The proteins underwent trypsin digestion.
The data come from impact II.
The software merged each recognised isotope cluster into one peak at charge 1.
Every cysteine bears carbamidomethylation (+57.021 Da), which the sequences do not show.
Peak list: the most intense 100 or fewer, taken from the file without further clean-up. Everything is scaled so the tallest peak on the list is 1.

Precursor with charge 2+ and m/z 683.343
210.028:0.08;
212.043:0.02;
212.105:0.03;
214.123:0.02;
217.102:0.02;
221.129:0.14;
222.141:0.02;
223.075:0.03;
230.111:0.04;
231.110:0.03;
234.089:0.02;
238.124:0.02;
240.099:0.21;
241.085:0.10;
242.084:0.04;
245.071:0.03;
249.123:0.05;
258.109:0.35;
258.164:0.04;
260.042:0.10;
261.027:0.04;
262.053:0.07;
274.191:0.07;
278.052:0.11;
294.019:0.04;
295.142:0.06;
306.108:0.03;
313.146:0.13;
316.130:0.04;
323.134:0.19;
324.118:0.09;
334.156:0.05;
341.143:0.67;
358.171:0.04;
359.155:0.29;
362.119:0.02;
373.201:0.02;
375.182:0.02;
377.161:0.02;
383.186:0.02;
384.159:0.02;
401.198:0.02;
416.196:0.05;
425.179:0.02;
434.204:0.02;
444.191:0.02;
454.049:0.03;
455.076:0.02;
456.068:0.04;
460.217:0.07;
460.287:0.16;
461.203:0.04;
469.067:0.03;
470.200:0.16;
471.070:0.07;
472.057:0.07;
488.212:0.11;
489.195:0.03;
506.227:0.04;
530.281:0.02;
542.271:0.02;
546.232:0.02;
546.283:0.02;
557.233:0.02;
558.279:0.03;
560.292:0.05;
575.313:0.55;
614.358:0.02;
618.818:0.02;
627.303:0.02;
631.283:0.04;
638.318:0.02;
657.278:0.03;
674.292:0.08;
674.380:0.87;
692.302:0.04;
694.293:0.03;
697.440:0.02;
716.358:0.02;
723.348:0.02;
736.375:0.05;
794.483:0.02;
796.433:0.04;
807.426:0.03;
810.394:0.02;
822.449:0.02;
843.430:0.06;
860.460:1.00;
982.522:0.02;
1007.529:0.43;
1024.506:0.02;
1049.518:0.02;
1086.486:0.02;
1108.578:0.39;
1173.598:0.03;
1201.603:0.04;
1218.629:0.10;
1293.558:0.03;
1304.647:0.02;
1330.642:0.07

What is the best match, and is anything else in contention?
EQTFWVDSVVR (very high, 99%)

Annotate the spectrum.
- y(4), 460.29
- y(5), 575.31
- y(6), 674.38
- y(7), 860.46
- y(8), 1007.53
- y(9), 1108.58
- y(10)++, 618.82
- b(2), 258.11
- b(3), 359.16
- b(4), 506.23
- b(5), 692.30
- y(7)-NH3, 843.43
- y(9)-NH3++, 546.28
- y(10)-H2O, 1218.63
- b(2)-H2O, 240.10
- b(3)-H2O, 341.14
- b(4)-H2O, 488.21
- b(4)-NH3, 489.20
- b(5)-H2O, 674.29
- a(2), 230.11
- TF-CO internal, 221.13
- TF-H2O internal, 231.11
- TF internal, 249.12
- FW internal, 334.16

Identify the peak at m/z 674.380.
The m/z 674.380 peak is y(6), meaning the last 6 residues (VDSVVR), charge 1+.

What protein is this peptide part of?
Large ribosomal subunit protein uL24m (MRPL40, P36534), residues 205 to 215.

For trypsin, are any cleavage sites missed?
It has none.